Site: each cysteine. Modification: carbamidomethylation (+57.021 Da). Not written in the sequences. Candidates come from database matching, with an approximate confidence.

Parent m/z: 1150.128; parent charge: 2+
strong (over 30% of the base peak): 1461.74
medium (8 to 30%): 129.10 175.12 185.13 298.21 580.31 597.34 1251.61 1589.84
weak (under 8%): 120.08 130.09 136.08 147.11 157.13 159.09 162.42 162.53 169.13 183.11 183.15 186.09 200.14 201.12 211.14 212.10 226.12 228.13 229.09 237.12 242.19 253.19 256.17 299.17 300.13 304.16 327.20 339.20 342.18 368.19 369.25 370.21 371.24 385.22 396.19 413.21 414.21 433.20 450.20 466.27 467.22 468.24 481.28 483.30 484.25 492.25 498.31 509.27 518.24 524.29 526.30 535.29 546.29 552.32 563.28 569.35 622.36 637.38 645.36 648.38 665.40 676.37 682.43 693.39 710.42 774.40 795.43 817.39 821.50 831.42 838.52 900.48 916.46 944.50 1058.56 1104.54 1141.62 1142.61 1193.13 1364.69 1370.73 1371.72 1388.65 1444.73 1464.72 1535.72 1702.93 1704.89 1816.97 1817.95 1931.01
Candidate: LALANNLKPIFCIGEVLEER (prob. 0.99)
Intensity explained: 69% | Bond coverage: 18 of 19 | Observed mass: 2298.241 Da | Order not fixed by the main ion series: L1-A2
Peak identities:
| m/z | ion |
|---|---|
| 1461.74 | y12 |
| 1589.84 | y13 |
| 580.31 | b6-NH3 |
| 175.12 | y1 |
| 185.13 | b2 |
| 1251.61 | y10 |
| 597.34 | b6 |
| 298.21 | b3 |
| 710.42 | b7 |
| 304.16 | y2 |
| 831.42 | y7 |
| 413.21 | internal LANN |
| 693.39 | b7-NH3 |
| 1104.54 | y9 |
| 120.08 | F immonium |
| 229.09 | internal NN |
| 342.18 | internal NNL |
| 1702.93 | y14 |
| 944.50 | y8 |
| 645.36 | y5 |
| 157.13 | a2 |
| 228.13 | internal NL |
| 1364.69 | y11 |
| 299.17 | internal LAN |
| 256.17 | internal ALA |
| 369.25 | b4 |
| 186.09 | internal AN |
| 483.30 | b5 |
| 466.27 | b5-NH3 |
| 546.29 | y4 |
| 1816.97 | y15 |
| 821.50 | b8-NH3 |
| 1141.62 | p-NH3 2+ |
| 183.15 | internal PI-CO |
| 1931.01 | y16 |
| 682.43 | a7 |
| 200.14 | internal NL-CO |
| 211.14 | internal PI |
| 838.52 | b8 |
| 242.19 | internal LK |
| 1444.73 | y12-NH3 |
| 433.20 | y3 |
| 795.43 | y13 2+ |
| 900.48 | y15-NH3 2+ |
| 370.21 | internal ALAN |
| 774.40 | y6 |

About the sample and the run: Peptides were produced with trypsin as the protease. Data were collected with HCD fragmentation on Q Exactive HF.